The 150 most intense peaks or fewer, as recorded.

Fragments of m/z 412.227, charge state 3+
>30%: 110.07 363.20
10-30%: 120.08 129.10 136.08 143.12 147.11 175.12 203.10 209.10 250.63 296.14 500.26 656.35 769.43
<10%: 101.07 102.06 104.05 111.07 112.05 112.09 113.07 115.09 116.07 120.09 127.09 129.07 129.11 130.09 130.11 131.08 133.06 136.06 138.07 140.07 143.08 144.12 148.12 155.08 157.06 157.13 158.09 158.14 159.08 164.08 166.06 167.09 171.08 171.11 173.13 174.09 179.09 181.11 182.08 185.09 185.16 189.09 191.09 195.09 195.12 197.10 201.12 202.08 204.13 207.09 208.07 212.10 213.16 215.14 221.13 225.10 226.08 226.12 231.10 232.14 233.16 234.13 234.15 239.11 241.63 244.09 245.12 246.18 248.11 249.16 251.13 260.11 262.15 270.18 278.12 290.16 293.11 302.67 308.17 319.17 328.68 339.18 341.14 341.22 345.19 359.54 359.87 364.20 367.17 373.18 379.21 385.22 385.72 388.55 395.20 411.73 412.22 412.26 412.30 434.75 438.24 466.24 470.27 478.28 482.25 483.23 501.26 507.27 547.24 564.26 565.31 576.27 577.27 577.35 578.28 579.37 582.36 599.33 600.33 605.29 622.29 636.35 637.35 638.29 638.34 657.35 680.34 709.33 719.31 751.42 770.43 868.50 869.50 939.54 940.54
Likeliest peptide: ASHAVIGVHTSR, 99%
Modified residues: none | Molecular formula: C52H87N19O16 | Theoretical neutral mass: 1233.6578 Da | Share of listed intensity explained: 60% | Bonds covered: 11 of 11 | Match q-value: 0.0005 | Precursor neutral mass: 1233.659 Da
What each peak is: 175.12 y1+, 262.15 y2+, 363.20 y3+, 500.26 y4+, 250.63 y4++, 599.33 y5+, 656.35 y6+, 328.68 y6++, 769.43 y7+, 385.22 y7++, 868.50 y8+, 434.75 y8++, 939.54 y9+, 470.27 y9++, 359.54 y10+++, 388.55 y11+++, 159.08 b2+, 296.14 b3+, 367.17 b4+, 466.24 b5+, 636.35 b7+, 158.09 y1-NH3+, 245.12 y2-NH3+, 345.19 y3-H2O+, 482.25 y4-H2O+, 483.23 y4-NH3+, 241.63 y4-H2O++, 638.34 y6-H2O+, 751.42 y7-H2O+, 278.12 b3-H2O+, 131.08 a2+, 339.18 a4+, 438.24 a5+, 143.12 int(AV-CO), 171.08 int(TS-H2O), 171.11 int(AV), 181.11 int(HA-CO), 185.16 int(VI-CO), 189.09 int(TS), 197.10 int(SH-CO), 207.09 int(SH-H2O), 209.10 int(HA), 213.16 int(VI), 225.10 int(SH), 239.11 int(HT), 270.18 int(VIG), 308.17 int(HAV), 341.22 int(AVIG), 395.20 int(SHAV), 110.07 Imm-H, 112.09 Imm-R-NH3, 111.07 Imm-H M+1, 144.12 int(AV-CO) M+1, 251.13 y4++ M+1, 359.87 y10+++ M+1, 364.20 y3+ M+1, 385.72 y7++ M+1, 501.26 y4+ M+1, 600.33 y5+ M+1, 637.35 b7+ M+1, 657.35 y6+ M+1, 770.43 y7+ M+1, 869.50 y8+ M+1, 940.54 y9+ M+1

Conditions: Experimental condition: organism: mouse gut metagenome; material: faeces. Digested with trypsin. Instrument = Q Exactive HF; fragmentation = HCD.